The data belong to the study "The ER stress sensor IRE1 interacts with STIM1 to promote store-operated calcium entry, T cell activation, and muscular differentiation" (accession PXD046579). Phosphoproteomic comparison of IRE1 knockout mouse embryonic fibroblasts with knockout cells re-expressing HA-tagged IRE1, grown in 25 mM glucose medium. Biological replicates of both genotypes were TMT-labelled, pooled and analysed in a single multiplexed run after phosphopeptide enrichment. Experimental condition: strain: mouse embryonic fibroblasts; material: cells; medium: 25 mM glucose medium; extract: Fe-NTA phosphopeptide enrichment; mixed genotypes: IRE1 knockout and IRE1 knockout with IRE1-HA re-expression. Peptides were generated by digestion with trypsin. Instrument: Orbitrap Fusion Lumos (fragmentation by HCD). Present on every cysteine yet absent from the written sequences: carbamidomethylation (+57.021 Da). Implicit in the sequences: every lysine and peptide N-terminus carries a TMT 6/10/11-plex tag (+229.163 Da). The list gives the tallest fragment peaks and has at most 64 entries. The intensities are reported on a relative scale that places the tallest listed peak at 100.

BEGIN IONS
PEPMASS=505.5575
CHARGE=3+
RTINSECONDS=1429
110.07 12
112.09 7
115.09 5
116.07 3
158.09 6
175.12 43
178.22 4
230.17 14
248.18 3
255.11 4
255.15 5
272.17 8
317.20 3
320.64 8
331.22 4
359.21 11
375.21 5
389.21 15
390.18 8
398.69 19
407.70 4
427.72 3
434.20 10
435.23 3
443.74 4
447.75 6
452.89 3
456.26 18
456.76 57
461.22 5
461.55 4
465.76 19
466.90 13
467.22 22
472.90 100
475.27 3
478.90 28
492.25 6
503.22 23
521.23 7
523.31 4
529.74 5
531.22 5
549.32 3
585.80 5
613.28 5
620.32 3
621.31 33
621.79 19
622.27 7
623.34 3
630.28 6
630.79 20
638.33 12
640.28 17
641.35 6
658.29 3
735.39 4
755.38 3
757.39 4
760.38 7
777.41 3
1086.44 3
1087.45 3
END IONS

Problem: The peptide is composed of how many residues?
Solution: Number of residues: 10.

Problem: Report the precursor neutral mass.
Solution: Mass (neutral) 1513.651 Da, computed as (m/z − 1.00728) × 3.

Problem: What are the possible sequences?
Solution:
* EFDRHS[Phospho]GSDR (99%)

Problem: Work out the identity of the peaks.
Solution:
  175.12 y1
  434.20 y4
  359.21 b1
  621.31 b3
  777.41 b4
  389.21 b4^2
  158.09 y1-17
  503.22 y5-98
  640.28 y6-98
  320.64 y6-98^2
  398.69 y7-98^2
  529.74 y9-98^2
  760.38 b4-17
  492.25 b6-98^2
  621.79 b9-98^2
  331.22 a1
  472.90 precursor-98^3
  110.07 immonium H
  112.09 immonium R-17
  230.17 cleaved tag

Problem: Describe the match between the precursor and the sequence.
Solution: Against the calculated m/z of 505.5577, the error is -0.5 ppm.

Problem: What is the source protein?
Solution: SERPINE1 mRNA-binding protein 1 (Serbp1, Q9CY58), residues 192 to 201.

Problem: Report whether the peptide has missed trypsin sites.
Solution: 1 found, after R4.